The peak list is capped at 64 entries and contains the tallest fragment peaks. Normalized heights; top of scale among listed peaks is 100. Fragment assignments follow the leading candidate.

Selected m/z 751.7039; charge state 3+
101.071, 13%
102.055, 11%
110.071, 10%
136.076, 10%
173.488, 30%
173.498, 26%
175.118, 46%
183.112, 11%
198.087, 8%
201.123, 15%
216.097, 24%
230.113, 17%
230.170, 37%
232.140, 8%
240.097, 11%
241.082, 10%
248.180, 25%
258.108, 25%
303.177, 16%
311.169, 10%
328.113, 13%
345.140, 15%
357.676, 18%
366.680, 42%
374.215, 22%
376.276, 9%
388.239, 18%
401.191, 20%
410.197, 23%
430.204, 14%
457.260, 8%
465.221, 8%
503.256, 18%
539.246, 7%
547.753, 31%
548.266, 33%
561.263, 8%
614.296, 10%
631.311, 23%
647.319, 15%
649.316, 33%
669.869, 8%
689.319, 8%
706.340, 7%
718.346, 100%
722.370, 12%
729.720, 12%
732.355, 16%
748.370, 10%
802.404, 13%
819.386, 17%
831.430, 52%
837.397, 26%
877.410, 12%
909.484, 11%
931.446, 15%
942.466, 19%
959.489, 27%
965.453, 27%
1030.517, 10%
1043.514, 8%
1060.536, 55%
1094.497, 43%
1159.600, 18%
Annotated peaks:
| m/z | ion |
|---|---|
| 175.118 | y1 +R |
| 303.177 | y2 +Q |
| 374.215 | y3 +A |
| 503.256 | y4 +E |
| 631.311 | y5 +Q |
| 718.346 | y6 +S |
| 831.430 | y7 +I |
| 959.489 | y8 +Q |
| 1060.536 | y9 +T |
| 1159.600 | y10 +V |
| 388.239 | b2 +[TMT6plex]-SA |
| 548.266 | b3 +C[Carbamidomethyl] |
| 649.316 | b4 +T |
| 837.397 | b6 +TS |
| 965.453 | b7 +Q |
| 1094.497 | b8 +E |
| 942.466 | y8-NH3 |
| 1043.514 | y9-NH3 |
| 732.355 | b5-H2O |
| 819.386 | b6-H2O |
| 183.112 | internal VT-H2O |
| 198.087 | internal SQ-H2O |
| 201.123 | internal VT |
| 216.097 | internal SQ |
| 230.113 | internal TQ |
| 240.097 | internal QE-H2O |
| 258.108 | internal QE |
| 345.140 | internal SQE |
| 101.071 | imm. Q |
| 102.055 | imm. E |
| 230.170 | whole tag |
Sequences that fit:
* [TMT6plex]-SAC[Carbamidomethyl]TTSQEVTQISQEAQR [0.99]
Elemental formula: C87[13C]4H154N27[15N]O36S | Calculated monoisotopic mass: 2252.0906 Da | Backbone bonds with an ion: 15 of 17 | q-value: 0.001 | Neutral mass: 2252.090 Da

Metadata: The sample was obtained from Sus scrofa domesticus. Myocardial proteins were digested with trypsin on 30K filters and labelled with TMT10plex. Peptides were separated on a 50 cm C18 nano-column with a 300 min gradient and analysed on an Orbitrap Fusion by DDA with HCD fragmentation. Experimental condition: strain: Large White; material: myocardial tissue. enzyme=trypsin. Fragmentation was carried out by HCD, with Orbitrap Fusion as the instrument.